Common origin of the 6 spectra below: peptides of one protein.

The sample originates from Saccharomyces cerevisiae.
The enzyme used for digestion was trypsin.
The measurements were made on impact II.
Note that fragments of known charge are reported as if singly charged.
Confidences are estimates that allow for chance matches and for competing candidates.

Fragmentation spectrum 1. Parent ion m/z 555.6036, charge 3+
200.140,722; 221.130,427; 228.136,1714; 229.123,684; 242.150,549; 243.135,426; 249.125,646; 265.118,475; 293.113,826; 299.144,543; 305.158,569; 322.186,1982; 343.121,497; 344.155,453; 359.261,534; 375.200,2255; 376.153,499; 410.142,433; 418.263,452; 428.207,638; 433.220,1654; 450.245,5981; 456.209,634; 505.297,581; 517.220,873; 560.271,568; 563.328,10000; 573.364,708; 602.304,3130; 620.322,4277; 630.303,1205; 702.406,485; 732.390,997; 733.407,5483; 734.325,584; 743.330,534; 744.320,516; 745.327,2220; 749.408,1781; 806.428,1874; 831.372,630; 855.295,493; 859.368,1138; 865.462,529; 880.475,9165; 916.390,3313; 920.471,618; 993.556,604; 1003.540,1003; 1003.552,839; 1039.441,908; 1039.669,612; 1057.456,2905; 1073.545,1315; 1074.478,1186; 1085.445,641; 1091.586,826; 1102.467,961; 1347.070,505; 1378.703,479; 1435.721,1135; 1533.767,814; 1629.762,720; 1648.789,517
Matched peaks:
322.186 y(2)
450.245 y(3)
563.328 y(4)
749.408 y(5)
806.428 y(6)
920.471 y(7)
517.220 b(5)
630.303 b(6)
745.327 b(7)
859.368 b(8)
916.390 b(9)
1102.467 b(10)
305.158 y(2)-17
433.220 y(3)-17
1085.445 b(10)-17
602.304 a(6)
831.372 a(8)
1074.478 a(10)
242.150 internal-IQ
Candidate: MGRDGIDNGWIQFR - 99%

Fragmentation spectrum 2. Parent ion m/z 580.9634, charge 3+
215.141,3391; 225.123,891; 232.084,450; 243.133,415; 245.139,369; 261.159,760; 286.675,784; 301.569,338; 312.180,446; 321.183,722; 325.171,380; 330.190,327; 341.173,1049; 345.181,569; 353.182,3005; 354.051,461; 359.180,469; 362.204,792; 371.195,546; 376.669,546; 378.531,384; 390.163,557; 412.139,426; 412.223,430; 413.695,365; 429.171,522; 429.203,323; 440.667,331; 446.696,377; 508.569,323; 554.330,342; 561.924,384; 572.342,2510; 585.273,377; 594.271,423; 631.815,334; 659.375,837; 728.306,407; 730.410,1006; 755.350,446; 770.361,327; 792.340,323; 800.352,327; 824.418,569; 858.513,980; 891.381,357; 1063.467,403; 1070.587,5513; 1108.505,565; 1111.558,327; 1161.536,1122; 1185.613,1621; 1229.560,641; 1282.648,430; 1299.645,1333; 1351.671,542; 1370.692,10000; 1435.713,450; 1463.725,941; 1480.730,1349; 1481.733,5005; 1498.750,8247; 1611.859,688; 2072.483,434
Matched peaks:
261.159 y(2)
362.204 y(3)
572.342 y(5)
286.675 y(5)(2+)
659.375 y(6)
330.190 y(6)(2+)
730.410 y(7)
858.513 y(8)
1070.587 y(10)
1185.613 y(11)
1299.645 y(12)
1370.692 y(13)
1498.750 y(14)
243.133 b(2)
371.195 b(3)
585.273 b(11)(2+)
1480.730 b(14)
345.181 y(3)-17
554.330 y(5)-18
321.183 y(6)-18(2+)
1282.648 y(12)-17
1481.733 y(14)-17
225.123 b(2)-18
353.182 b(3)-18
215.141 a(2)
412.223 internal-PDKA
429.171 internal-QAND
Candidate: ELQANDPDKASPLTNK - 99%

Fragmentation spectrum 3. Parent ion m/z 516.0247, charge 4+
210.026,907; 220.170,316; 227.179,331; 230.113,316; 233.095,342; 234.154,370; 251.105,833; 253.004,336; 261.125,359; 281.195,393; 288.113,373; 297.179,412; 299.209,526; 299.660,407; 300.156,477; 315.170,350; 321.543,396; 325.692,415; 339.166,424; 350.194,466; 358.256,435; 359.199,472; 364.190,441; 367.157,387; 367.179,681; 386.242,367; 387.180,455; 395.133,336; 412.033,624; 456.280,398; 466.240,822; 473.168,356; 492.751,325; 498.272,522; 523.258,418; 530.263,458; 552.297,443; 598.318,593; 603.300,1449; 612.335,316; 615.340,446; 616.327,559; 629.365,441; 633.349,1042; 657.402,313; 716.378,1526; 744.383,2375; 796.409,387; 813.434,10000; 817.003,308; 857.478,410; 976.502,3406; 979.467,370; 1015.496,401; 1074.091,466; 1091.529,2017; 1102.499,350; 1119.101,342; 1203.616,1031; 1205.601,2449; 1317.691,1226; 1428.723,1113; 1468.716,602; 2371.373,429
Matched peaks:
466.240 y(3)
603.300 y(4)
716.378 y(5)
813.434 y(6)
976.502 y(7)
1091.529 y(8)
1317.691 y(10)
299.209 b(3)
386.242 b(4)
616.327 b(6)
744.383 b(7)
857.478 b(8)
796.409 y(6)-17
1428.723 y(11)-17
281.195 b(3)-18
598.318 b(6)-18
299.660 b(6)-18(2+)
300.156 b(6)-17(2+)
364.190 b(7)-17(2+)
230.113 internal-TQ
261.125 internal-YP
456.280 internal-TQLI
Candidate: KGLSETQLIDYPLHQYR - 99%

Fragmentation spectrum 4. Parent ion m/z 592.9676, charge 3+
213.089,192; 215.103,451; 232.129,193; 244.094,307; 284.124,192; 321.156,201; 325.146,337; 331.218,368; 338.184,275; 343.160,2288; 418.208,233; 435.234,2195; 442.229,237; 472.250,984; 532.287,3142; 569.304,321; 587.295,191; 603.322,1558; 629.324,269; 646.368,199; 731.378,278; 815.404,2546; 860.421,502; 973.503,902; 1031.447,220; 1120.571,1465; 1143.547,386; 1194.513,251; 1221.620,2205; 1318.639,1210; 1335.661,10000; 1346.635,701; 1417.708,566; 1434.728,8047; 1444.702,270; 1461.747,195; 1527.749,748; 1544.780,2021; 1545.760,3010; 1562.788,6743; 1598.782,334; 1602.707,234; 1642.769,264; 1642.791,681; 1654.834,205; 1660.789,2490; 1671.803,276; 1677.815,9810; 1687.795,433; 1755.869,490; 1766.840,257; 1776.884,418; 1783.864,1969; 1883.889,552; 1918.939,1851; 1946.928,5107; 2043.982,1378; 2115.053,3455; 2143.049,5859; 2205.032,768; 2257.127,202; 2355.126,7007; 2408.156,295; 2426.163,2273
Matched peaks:
331.218 y(2)
731.378 y(6)
860.421 y(7)
973.503 y(8)
1120.571 y(9)
1221.620 y(10)
1335.661 y(11)
1434.728 y(12)
1562.788 y(13)
1677.815 y(14)
215.103 b(2)
343.160 b(3)
442.229 b(4)
1318.639 y(11)-17
1417.708 y(12)-17
1544.780 y(13)-18
1545.760 y(13)-17
1660.789 y(14)-17
325.146 b(3)-18
587.295 prec-17(3+)
1776.884 prec
244.094 internal-DQ
Candidate: VDQVNTFLESSPERR - 99%

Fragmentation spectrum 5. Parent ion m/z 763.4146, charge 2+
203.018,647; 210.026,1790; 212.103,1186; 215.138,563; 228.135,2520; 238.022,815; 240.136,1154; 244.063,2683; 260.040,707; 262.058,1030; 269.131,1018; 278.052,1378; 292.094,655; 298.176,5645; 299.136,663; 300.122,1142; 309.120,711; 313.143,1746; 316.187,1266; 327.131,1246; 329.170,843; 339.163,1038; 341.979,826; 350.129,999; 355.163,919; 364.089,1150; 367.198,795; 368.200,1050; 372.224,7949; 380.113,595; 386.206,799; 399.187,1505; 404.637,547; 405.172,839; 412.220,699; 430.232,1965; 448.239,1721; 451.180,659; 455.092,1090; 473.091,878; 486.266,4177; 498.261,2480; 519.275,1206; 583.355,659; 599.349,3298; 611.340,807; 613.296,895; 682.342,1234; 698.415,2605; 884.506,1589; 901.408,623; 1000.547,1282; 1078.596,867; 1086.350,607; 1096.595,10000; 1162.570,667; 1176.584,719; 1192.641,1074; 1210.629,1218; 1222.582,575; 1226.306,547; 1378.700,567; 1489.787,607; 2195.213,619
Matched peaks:
372.224 y(3)
486.266 y(4)
599.349 y(5)
698.415 y(6)
884.506 y(8)
1096.595 y(10)
1210.629 y(11)
316.187 b(3)
430.232 b(4)
1078.596 y(10)-18
1192.641 y(11)-18
298.176 b(3)-18
412.220 b(4)-18
212.103 internal-NP
215.138 internal-TI
228.135 internal-IN
327.131 internal-NPD
399.187 internal-PDSV
611.340 internal-PDSVVL
Candidate: TTINPDSVVLNPQK - 99%

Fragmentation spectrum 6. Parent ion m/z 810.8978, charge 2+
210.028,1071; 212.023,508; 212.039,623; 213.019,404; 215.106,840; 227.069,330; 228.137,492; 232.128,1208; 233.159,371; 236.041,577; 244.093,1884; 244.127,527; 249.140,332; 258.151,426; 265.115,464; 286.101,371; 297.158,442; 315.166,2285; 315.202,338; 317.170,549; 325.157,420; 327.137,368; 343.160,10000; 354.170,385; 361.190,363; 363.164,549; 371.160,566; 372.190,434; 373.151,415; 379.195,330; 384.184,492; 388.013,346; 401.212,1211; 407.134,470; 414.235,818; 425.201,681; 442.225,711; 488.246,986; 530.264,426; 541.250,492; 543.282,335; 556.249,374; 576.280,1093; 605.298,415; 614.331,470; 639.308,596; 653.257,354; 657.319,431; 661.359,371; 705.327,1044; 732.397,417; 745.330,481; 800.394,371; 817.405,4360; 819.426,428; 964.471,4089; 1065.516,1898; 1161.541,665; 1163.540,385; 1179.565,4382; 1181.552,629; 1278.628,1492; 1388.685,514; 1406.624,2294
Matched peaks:
401.212 y(3)
488.246 y(4)
817.405 y(7)
964.471 y(8)
1065.516 y(9)
1179.565 y(10)
1278.628 y(11)
215.106 b(2)
343.160 b(3)
442.225 b(4)
657.319 b(6)
384.184 y(3)-17
1161.541 y(10)-18
1388.685 y(12)-18
425.201 b(4)-17
639.308 b(6)-18
315.166 a(3)
414.235 a(4)
244.093 internal-DQ
363.164 internal-NTF
Candidate: VDQVNTFLESSPER - 99%

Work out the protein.
Acyl-coenzyme A oxidase (POX1, P13711).

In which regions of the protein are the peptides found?
TTINPDSVVLNPQK (5-18), VDQVNTFLESSPER (31-44), VDQVNTFLESSPERR (31-45), ELQANDPDKASPLTNK (109-124), MGRDGIDNGWIQFR (280-293), KGLSETQLIDYPLHQYR (370-386).

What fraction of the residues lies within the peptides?
Coverage by residue: 76 of 748 (10%).